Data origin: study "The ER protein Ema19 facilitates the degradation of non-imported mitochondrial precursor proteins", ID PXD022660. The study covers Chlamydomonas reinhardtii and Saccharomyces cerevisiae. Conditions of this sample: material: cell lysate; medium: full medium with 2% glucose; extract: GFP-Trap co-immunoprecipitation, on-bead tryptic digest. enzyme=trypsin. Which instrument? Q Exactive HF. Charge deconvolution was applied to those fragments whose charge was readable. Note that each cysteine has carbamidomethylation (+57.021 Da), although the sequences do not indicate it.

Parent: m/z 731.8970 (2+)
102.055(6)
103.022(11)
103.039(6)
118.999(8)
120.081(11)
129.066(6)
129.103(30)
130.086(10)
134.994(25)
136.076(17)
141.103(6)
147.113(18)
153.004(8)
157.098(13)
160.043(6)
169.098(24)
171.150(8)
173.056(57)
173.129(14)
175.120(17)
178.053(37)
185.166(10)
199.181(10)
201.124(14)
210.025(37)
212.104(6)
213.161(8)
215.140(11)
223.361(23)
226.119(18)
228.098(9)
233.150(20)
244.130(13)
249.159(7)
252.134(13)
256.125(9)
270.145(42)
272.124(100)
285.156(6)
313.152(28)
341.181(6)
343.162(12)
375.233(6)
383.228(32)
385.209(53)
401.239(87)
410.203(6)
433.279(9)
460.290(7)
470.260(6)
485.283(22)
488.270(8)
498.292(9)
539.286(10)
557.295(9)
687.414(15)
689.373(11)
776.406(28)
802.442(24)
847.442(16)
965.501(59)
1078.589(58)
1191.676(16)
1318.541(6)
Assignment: [Carbamyl]-EVILYDVQQGKK (prob. 0.90)
Chemical formula: C65H107N17O21 | Precursor mass error: -2.3 ppm | Cleavages seen: 8 of 11 | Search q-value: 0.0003 | From protein: Coatomer subunit alpha (COP1, P53622) | Order taken from the database: V7-Q8, Q9-K11
Fragment annotation: {"immonium E": 102.055, "y1-18": 129.103, "y1-17": 130.086, "immonium Y": 136.076, "y1": 147.113, "b1": 173.056, "a2": 244.130, "b2": 272.124, "int(DVQ)": 343.162, "b3": 385.209, "y4": 460.290, "b4": 498.292, "y6": 687.414, "y7": 802.442, "y8": 965.501, "y9": 1078.589, "y10": 1191.676}